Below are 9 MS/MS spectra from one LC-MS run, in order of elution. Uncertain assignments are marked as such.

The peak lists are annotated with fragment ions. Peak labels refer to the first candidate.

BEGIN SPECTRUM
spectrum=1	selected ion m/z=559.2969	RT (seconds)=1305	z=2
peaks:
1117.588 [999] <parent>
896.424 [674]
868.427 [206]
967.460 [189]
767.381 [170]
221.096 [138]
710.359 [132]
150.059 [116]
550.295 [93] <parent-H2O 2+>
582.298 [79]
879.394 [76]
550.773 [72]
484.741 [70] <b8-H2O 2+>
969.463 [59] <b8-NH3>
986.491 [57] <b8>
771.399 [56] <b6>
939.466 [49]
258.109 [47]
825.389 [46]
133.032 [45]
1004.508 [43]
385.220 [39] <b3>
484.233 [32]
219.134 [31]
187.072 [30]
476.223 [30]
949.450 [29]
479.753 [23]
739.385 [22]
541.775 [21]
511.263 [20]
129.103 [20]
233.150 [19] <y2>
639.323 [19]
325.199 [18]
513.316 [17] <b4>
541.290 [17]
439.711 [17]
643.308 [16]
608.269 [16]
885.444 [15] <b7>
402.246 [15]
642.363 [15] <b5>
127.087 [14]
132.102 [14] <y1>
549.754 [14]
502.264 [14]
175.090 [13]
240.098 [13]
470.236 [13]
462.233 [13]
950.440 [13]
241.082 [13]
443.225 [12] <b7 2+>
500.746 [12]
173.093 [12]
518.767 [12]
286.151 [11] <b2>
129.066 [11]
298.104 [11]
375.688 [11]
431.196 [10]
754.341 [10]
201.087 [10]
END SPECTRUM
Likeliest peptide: REVKEENTL
Confidence: 99%
Mass error: +1.6 ppm
Source protein: Short transient receptor potential channel 1 (TRPC1, P48995)
Location: 38-46
Organism: Homo sapiens
Neutral mass: 1116.579 Da
Likely also present: APRAGEQGEAM, 2+, precursor 558.76. Ions: 150.059 y1, 221.096 y2, 325.199 b3, 582.298 b6, 710.359 b7, 767.381 b8, 896.424 b9, 967.460 b10

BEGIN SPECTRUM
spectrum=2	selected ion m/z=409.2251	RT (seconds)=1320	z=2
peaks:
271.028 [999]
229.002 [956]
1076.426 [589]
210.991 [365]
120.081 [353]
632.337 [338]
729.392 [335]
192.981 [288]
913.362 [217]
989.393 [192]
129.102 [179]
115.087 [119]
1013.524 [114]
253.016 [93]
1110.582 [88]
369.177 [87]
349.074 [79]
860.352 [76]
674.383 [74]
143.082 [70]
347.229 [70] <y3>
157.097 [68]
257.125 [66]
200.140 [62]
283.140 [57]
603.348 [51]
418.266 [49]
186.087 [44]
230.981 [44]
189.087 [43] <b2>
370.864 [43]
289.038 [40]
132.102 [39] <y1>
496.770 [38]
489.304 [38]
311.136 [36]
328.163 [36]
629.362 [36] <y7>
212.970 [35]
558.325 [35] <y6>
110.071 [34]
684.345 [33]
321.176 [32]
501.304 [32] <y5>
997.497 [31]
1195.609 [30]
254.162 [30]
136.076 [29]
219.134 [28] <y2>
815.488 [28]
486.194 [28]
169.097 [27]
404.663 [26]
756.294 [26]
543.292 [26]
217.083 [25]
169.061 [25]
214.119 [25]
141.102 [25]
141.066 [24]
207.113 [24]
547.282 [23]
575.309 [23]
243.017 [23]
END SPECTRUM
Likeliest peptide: TSAGPGKSL
Confidence: 90%
Mass error: +1.9 ppm
Source protein: V-set and immunoglobulin domain-containing protein 4 (VSIG4, Q9Y279)
Location: 274-282
Organism: Homo sapiens
Neutral mass: 816.436 Da
Likely also present: AAANAAKSL, 2+, precursor 408.73. Ions: 143.082 b2, 214.119 b3, 328.163 b4, 418.266 y4, 489.304 y5, 603.348 y6, 674.383 y7

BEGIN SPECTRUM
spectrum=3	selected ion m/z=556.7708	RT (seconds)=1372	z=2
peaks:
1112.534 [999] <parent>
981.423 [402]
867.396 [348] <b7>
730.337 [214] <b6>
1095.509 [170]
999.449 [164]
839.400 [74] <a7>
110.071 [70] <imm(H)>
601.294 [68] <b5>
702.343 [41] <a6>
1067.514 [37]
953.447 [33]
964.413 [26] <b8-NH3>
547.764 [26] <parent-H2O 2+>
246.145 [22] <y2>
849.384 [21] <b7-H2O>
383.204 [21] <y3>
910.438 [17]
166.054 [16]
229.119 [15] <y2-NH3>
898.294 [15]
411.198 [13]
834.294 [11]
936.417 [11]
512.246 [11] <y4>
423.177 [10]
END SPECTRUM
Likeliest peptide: REVSEEHNL
Confidence: 99%
Mass error: +1.1 ppm
Source protein: DNA polymerase delta subunit 2 (POLD2, P49005)
Location: 109-117
Organism: Homo sapiens
Neutral mass: 1111.527 Da

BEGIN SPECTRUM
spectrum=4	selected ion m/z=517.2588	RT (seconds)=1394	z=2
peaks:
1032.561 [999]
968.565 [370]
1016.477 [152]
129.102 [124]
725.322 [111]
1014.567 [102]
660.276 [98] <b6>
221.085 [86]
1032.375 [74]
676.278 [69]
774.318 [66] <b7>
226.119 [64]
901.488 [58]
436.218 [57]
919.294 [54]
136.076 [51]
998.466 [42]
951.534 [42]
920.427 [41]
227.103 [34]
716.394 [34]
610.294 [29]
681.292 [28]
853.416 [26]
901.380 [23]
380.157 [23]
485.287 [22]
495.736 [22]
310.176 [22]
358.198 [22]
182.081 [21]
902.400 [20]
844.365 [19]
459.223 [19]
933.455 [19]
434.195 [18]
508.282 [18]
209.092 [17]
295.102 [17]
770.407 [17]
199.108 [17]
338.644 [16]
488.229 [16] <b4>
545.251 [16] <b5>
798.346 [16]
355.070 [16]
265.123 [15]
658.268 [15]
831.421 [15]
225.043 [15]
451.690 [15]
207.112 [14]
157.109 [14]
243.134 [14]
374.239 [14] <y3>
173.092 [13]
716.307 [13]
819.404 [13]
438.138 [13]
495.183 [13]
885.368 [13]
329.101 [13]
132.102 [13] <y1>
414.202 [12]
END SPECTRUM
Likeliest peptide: REMAGDNKL
Confidence: 90%
Mass error: +0.8 ppm
Source protein: Stress-70 protein, mitochondrial (HSPA9, P38646)
Location: 491-499
Organism: Homo sapiens
Neutral mass: 1032.503 Da

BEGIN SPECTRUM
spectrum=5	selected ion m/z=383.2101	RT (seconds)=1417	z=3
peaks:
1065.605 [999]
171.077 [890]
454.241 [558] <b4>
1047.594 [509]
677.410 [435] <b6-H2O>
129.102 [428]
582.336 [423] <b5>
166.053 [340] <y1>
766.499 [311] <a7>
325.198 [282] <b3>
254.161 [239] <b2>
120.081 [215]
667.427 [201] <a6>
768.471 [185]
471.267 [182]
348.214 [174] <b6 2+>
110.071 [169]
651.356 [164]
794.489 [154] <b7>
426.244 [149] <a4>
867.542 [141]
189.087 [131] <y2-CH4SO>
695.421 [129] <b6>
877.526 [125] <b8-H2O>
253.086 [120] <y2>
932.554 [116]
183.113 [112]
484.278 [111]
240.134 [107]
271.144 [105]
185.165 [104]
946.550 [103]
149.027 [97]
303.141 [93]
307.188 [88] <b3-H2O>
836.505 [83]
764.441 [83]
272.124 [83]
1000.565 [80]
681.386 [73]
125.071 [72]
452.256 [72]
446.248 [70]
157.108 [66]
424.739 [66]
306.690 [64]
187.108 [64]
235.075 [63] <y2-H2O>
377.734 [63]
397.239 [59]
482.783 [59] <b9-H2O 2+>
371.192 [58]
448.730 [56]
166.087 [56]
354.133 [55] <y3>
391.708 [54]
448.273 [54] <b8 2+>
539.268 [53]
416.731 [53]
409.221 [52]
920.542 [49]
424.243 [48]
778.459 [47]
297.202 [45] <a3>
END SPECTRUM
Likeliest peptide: RPAEKLVTSM[Oxidation]
Confidence: 99%
Mass error: +1.5 ppm
Source protein: Laminin subunit beta-3 (LAMB3, Q13751)
Location: 1023-1032
Organism: Homo sapiens
Neutral mass: 1146.608 Da

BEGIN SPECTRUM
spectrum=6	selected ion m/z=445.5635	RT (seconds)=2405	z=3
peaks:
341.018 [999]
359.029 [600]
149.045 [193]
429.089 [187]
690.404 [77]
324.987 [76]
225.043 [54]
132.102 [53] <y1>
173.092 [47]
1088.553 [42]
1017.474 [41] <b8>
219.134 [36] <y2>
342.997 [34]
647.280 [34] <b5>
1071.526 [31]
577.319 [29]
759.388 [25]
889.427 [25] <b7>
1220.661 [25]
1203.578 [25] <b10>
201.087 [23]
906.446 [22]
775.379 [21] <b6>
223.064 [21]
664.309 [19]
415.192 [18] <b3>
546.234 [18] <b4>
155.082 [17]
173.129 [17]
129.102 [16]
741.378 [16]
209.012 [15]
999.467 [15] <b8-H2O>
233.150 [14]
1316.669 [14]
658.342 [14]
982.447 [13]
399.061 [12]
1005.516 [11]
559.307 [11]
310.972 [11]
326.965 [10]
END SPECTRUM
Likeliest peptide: REEMTKNQVSL
Confidence: 90%
Mass error: +2.0 ppm
Neutral mass: 1333.669 Da

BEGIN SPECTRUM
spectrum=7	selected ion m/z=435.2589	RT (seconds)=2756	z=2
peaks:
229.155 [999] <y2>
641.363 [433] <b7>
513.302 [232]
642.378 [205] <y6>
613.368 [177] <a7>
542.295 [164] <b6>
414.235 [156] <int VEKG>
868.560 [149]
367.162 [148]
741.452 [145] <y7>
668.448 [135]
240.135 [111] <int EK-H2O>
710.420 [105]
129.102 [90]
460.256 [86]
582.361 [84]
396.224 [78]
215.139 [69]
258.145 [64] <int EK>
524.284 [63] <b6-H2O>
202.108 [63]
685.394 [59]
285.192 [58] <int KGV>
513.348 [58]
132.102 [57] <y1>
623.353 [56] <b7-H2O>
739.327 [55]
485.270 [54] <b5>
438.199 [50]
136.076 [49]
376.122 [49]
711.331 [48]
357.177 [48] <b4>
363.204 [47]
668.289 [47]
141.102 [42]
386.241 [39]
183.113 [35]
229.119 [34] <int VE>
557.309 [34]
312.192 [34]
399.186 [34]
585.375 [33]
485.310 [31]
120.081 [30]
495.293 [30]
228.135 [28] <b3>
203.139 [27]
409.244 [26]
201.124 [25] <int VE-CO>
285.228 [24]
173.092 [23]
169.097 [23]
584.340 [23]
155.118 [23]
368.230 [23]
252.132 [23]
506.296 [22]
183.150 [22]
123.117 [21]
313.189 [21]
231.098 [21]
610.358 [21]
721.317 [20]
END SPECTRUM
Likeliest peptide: GAVEKGVPL
Confidence: 99%
Mass error: +1.6 ppm
Source protein: Alpha-enolase (ENO1, P06733)
Location: 122-130
Organism: Homo sapiens
Neutral mass: 868.503 Da

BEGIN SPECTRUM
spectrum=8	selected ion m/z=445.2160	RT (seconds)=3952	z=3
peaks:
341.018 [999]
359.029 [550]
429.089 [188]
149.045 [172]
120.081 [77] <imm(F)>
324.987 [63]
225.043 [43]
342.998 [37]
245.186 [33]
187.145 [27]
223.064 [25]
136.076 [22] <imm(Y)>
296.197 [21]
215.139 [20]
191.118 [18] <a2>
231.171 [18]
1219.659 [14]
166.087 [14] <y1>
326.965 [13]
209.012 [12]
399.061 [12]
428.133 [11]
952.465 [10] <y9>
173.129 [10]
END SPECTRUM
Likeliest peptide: FAYGISHHPSAF
Confidence: 60%
Other candidates: anything else (confidence 40%)
Neutral mass: 1332.626 Da

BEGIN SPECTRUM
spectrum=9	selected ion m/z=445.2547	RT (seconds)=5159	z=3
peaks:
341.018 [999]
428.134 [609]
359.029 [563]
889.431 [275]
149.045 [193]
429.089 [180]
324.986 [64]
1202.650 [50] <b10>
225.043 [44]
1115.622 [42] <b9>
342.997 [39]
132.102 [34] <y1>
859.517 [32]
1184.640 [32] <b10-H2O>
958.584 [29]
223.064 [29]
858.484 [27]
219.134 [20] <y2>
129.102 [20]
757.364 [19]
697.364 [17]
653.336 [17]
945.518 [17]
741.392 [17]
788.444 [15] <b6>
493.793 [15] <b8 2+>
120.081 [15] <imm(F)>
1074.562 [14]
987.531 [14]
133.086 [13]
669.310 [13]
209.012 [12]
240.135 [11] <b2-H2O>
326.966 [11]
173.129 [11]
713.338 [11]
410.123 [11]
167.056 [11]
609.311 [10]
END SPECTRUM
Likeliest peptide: KEFVQRVVESL
Confidence: 90%
Mass error: +1.6 ppm
Source protein: Collagen alpha-3(VI) chain (COL6A3, P12111)
Location: 1048-1058
Organism: Homo sapiens
Neutral mass: 1332.742 Da

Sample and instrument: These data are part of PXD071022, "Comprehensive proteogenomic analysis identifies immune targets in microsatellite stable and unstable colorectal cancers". organism=Homo sapiens. Frozen tumour tissue was homogenised and lysed in CHAPS. MHC I complexes were immunoprecipitated with W6/32, eluted with acid and peptides desalted on C18 stage tips. Runs used a nanoLC Aurora 25 cm C18 column with a 106 min gradient on an Orbitrap Ascend in DDA mode. Recorded for this sample: material: primary tumor tissue (colon); clinical group: colorectal adenocarcinoma; extract: HLA class I peptides (W6/32 immunoprecipitation). The peptides were measured without protease digestion. Measured on Orbitrap Ascend.